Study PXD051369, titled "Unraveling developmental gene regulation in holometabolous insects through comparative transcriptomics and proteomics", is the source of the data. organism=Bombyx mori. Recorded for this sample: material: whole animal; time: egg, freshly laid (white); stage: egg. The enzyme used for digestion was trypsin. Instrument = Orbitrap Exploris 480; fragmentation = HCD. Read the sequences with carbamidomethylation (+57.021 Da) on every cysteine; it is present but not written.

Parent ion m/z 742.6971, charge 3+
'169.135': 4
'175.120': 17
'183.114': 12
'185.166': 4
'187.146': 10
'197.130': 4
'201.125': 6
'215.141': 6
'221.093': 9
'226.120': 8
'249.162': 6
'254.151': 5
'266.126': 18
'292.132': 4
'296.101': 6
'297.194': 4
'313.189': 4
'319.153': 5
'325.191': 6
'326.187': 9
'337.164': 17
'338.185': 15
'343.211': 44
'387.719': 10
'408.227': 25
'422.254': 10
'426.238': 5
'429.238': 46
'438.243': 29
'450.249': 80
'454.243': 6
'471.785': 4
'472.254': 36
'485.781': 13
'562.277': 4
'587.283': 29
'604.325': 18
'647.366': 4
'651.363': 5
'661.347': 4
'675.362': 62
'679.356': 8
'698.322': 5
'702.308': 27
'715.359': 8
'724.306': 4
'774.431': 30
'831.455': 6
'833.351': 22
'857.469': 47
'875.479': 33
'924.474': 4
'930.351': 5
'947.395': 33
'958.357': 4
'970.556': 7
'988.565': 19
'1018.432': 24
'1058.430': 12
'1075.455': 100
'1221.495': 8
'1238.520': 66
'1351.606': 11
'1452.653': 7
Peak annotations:
175.120 → y(1)
343.211 → y(3)
472.254 → y(4)
587.283 → y(5)
702.308 → y(6)
833.351 → y(7)
947.395 → y(8)
1018.432 → y(9)
1075.455 → y(10)
1238.520 → y(11)
1351.606 → y(12)
1452.653 → y(13)
266.126 → b(2)
337.164 → b(3)
450.249 → b(4)
604.325 → b(6)
675.362 → b(7)
338.185 → b(7)^2
774.431 → b(8)
387.719 → b(8)^2
875.479 → b(9)
438.243 → b(9)^2
988.565 → b(10)
326.187 → y(3)-NH3
454.243 → y(4)-H2O
1058.430 → y(10)-NH3
1221.495 → y(11)-NH3
319.153 → b(3)-H2O
857.469 → b(9)-H2O
429.238 → b(9)-H2O^2
970.556 → b(10)-H2O
485.781 → b(10)-H2O^2
422.254 → a(4)
647.366 → a(7)
183.114 → int. VT-H2O
187.146 → int. TL-CO
197.130 → int. TL-H2O
201.125 → int. VT
215.141 → int. TL
221.093 → int. YG
226.120 → int. PGA
292.132 → int. YGA
313.189 → int. QAI
325.191 → int. PGAV
426.238 → int. PGAVT
Best candidate: HQAIPGAVTLYGANMDDEPAR 99%
Bonds covered: 17 of 20 | Protein: Heparanase (A0A8R1WL61) | Protein positions: 347-367 | Neutral mass: 2225.069 Da | Residues whose order the peaks leave open: H1-Q2, P5-G6, P19-A20